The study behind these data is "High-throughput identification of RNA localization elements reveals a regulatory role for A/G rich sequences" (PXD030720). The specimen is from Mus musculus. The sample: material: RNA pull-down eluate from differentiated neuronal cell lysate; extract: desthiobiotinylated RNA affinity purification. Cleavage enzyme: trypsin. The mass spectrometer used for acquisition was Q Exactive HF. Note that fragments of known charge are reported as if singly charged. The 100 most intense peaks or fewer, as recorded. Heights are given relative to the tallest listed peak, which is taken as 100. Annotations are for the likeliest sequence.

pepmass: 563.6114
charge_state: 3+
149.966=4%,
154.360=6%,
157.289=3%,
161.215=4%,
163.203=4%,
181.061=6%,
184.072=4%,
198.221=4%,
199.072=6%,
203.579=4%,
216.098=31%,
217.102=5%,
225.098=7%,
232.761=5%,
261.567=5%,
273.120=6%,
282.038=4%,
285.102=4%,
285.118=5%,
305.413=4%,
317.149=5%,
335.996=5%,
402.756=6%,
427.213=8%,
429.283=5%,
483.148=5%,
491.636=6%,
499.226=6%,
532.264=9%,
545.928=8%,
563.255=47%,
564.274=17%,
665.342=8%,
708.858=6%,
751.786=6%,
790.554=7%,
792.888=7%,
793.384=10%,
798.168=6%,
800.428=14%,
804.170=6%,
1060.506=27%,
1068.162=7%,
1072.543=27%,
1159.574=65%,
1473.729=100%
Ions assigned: 1473.729 is y17, 1159.574 is y13, 216.098 is b2, 1072.543 is y12, 800.428 is y8, 793.384 is y18-NH3++ M+1, 665.342 is y15++, 792.888 is y18-NH3++, 273.120 is b3, 708.858 is y16++, 199.072 is b2-NH3, 429.283 is y4, 217.102 is b2 M+1
Peptide: SQGSGLSSGGAGEGQGPKK
Certainty: 90%
Also possible: none
Formula: C67H113N23O28 | Precursor error: -0.1 ppm | Share of listed intensity explained: 53% | Bonds covered: 7 of 18 | Source protein: Bifunctional glutamate/proline--tRNA ligase (Eprs1, Q8CGC7) | Location: 992-1010 | Taxon: Mus musculus | Measured neutral mass: 1687.812 Da | Order not shown by the fragments: S1-Q2, G5-L6, S8-A11, G12-Q15, G16-K19